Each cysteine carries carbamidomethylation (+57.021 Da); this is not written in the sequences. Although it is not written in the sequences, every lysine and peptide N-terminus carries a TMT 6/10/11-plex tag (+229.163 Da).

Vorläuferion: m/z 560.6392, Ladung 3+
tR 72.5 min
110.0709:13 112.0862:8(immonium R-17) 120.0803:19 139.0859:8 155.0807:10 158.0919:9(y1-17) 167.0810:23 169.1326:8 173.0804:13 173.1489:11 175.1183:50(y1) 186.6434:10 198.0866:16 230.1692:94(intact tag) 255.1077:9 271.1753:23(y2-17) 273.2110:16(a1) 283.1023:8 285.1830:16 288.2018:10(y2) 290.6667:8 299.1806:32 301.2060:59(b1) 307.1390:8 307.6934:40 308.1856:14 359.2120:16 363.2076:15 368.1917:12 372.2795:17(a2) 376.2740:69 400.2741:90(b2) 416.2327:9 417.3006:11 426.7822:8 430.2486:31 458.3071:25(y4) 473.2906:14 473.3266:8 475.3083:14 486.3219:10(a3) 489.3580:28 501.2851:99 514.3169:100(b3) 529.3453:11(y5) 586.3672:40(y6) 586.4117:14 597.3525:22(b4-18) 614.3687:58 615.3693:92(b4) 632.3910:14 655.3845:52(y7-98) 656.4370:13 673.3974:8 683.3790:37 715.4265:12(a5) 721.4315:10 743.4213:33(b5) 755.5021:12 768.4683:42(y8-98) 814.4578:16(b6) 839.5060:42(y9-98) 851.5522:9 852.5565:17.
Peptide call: AVNTQALS[+79.9663]GAGILR, 99%
Modifications: phosphorylation on S8; Chemical formula: C66[13C]4H124N20[15N]O24P; Error: -0.7 ppm; Matched intensity: 53%; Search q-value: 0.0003; Protein's organism: Homo sapiens; Neutral mass: 1678.896 Da; Order not shown by the fragments: L7-S8, G11-I12

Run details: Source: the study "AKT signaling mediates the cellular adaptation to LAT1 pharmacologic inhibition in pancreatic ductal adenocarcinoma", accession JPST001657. The sample derives from Homo sapiens. Proteins were cut into peptides with trypsin. The data come from Q Exactive.